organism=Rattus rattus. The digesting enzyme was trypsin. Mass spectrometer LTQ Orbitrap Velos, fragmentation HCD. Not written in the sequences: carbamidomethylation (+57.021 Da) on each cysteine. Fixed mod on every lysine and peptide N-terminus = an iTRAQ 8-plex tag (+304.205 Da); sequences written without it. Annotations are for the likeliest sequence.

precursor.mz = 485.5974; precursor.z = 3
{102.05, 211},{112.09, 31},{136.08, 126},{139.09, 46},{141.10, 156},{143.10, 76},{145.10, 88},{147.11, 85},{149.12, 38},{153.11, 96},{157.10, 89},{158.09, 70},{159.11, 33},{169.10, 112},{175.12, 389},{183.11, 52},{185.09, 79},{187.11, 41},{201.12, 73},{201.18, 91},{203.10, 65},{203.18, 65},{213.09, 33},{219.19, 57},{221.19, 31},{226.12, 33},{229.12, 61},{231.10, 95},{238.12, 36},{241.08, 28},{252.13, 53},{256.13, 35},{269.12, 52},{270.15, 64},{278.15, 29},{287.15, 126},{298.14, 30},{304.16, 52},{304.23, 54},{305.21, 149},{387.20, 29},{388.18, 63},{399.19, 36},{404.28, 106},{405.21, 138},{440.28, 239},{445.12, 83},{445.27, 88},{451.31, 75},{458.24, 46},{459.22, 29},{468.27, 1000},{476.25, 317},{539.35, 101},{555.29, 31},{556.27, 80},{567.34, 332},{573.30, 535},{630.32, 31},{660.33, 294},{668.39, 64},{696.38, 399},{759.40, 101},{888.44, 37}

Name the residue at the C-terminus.
The residue is arginine (R).

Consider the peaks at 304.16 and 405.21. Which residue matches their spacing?
Spacing 101.05 -> threonine (T), residue mass 101.05.

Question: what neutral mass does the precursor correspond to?
1453.770 Da, from (m/z − 1.00728) × 3.

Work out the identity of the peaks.
* 175.12 = y1
* 304.16 = y2
* 405.21 = y3
* 476.25 = y4
* 573.30 = y5
* 287.15 = y5^2+
* 660.33 = y6
* 759.40 = y7
* 888.44 = y8
* 468.27 = b1
* 567.34 = b2
* 696.38 = b3
* 158.09 = y1-NH3
* 387.20 = y3-H2O
* 388.18 = y3-NH3
* 458.24 = y4-H2O
* 459.22 = y4-NH3
* 555.29 = y5-H2O
* 556.27 = y5-NH3
* 278.15 = y5-H2O^2+
* 440.28 = a1
* 539.35 = a2
* 668.39 = a3
* 141.10 = internal PA-CO
* 157.10 = internal SP-CO
* 159.11 = internal VS-CO
* 169.10 = internal PA
* 185.09 = internal SP
* 187.11 = internal VS
* 201.12 = internal VE-CO
* 203.10 = internal TE-CO
* 213.09 = internal TE-H2O
* 229.12 = internal VE
* 231.10 = internal TE
* 238.12 = internal SPA-H2O
* 252.13 = internal PAT-H2O
* 256.13 = internal SPA
* 270.15 = internal PAT
* 399.19 = internal PATE
* 102.05 = immonium E
* 112.09 = immonium R-NH3
* 136.08 = immonium Y
* 305.21 = intact tag

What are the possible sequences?
YVEVSPATER
Estimated confidence: confident

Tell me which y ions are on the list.
y1, y2, y3, y4, y5, y6, y7 and y8.

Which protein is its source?
RNA-binding protein 12 (Rbm12, A0A9K3Y8G9, Rattus norvegicus), residues 371 to 380.

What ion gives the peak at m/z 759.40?
The identity of the m/z 759.40 peak is y7: the last 7 residues (VSPATER), charge 1+.